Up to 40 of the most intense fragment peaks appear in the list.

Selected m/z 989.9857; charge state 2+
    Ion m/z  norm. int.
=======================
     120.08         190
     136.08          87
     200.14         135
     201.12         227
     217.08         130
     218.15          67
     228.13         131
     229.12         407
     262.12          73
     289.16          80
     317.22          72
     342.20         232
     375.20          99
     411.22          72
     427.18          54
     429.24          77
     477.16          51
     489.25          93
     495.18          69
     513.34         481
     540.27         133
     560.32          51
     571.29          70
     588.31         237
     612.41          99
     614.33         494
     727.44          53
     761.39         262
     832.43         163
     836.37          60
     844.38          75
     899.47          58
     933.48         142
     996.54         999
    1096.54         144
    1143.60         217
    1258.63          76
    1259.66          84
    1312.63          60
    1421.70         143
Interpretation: DLLSEYDFPGDDVPVIKG
Certainty: very strong
Mods: none; Calculated monoisotopic mass: 1977.9571 Da; Error: -0.1 ppm; Share of listed intensity explained: 59%; Bond coverage: 11 of 17; Protein: Elongation factor Tu (tuf, A0A165ATL5); Residues: 157-174; Organism: Bacillus subtilis; Observed mass: 1977.957 Da; Specificity: one end was not made by the enzyme
Peak annotations:
y10	996.54
y5	513.34
b2	229.12
b3	342.20
a2	201.12
y11	1143.60
Imm-F	120.08
y13	1421.70
b5-H2O	540.27
int. SE	217.08
y6	612.41
Imm-Y	136.08
b4	429.24
y12	1258.63
b4-H2O	411.22
y3	317.22
b7	836.37
int. DDVP	427.18
y7	727.44

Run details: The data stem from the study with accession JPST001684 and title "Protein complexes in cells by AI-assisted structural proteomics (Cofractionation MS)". Sample source (organism): Bacillus subtilis subsp. subtilis str. 168. Sample details: strain: 168. Digestion was done with trypsin. The data come from Q Exactive.